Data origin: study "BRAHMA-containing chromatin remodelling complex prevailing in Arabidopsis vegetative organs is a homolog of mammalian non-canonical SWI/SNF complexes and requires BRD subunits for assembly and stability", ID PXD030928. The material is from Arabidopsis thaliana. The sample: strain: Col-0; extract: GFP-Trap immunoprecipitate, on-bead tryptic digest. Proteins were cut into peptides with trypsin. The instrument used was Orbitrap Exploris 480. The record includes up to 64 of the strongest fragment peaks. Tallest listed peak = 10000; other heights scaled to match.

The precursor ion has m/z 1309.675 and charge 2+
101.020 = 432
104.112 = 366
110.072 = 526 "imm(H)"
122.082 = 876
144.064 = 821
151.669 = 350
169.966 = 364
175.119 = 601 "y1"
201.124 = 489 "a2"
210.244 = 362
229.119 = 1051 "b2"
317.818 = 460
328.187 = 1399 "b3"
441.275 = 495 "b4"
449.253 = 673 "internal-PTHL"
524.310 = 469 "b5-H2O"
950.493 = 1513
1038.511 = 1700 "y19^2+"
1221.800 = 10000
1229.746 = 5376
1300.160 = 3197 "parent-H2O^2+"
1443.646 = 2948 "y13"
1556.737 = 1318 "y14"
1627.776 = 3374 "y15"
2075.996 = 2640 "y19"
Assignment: EVVLTPTHLAIAMEYAAGGELFER selected as M+1 (about even) or EVVLTPTHIAIAMEYAAGGELFER selected as M+1 (about even)
I/L variants: identical fragment masses.
Measured neutral mass: 2617.335 Da (M+1 peak)